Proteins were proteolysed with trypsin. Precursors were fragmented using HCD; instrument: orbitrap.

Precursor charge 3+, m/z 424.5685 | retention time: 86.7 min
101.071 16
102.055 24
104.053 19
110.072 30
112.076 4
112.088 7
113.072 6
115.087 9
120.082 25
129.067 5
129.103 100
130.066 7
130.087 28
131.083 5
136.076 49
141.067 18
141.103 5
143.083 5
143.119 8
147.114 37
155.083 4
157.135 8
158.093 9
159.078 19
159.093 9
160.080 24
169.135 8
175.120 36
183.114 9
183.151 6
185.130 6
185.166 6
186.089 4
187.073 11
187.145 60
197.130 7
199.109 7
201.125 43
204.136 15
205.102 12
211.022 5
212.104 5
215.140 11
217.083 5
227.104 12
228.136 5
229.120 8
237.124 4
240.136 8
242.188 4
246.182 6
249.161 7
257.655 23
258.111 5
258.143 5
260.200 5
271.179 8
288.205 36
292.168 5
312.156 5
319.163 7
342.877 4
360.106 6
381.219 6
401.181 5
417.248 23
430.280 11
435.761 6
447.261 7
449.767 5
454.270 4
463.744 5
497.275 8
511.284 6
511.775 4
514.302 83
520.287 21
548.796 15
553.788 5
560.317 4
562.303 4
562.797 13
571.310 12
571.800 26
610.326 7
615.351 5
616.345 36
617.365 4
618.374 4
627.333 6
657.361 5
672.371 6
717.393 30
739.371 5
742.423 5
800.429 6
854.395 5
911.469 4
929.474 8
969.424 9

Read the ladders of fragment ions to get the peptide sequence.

Precursor m/z 424.5685, charge 3+, neutral mass 1270.684 Da.

Starting from water plus a proton (19.018), the y series reads from the C-terminus:
y1 175.120: +156.102 = R
y2 288.205: +113.085 = L/I
y3 417.248: +129.043 = E
y4 514.302: +97.054 = P
y5 615.351: +101.049 = T
y6 672.371: +57.020 = G
y7 800.429: +128.058 = Q
y8 929.474: +129.045 = E
How far from the last y ion to MH+? 342.22 = residues not identified by this step

The b-ion series, read from the N-terminus, with a start of 1.007 (one proton):
b2 215.140: +214.133 = a gap that could be L/I + T
b? 657.361: +442.221 = residues not identified by this step

b 215.140 plus y 929.474 differs from the neutral mass plus two protons by 128.08 = K

Together the steps give [214.133]KEQGTPELR, with each open stretch written as its mass. L is written for L/I.

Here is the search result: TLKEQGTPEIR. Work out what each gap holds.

TL weighs 214.132, for the gap of 214.133.
The whole peptide comes to 1270.688 Da, against 1270.684 measured.

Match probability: 99%
Fragment annotation: 175.120 [y1 +R]; 288.205 [y2 +I]; 417.248 [y3 +E]; 514.302 [y4 +P]; 257.655 [y4++]; 615.351 [y5 +T]; 672.371 [y6 +G]; 800.429 [y7 +Q]; 929.474 [y8 +E]; 215.140 [b2 +TL]; 657.361 [b6]; 158.093 [y1-NH3]; 271.179 [y2-NH3]; 497.275 [y4-NH3]; 911.469 [y8-H2O]; 520.287 [y9-H2O++]; 197.130 [b2-H2O]; 454.270 [b4-H2O]; 187.145 [a2]; 101.071 [Imm-Q]; 102.055 [Imm-E]; 112.088 [Imm-R-NH3]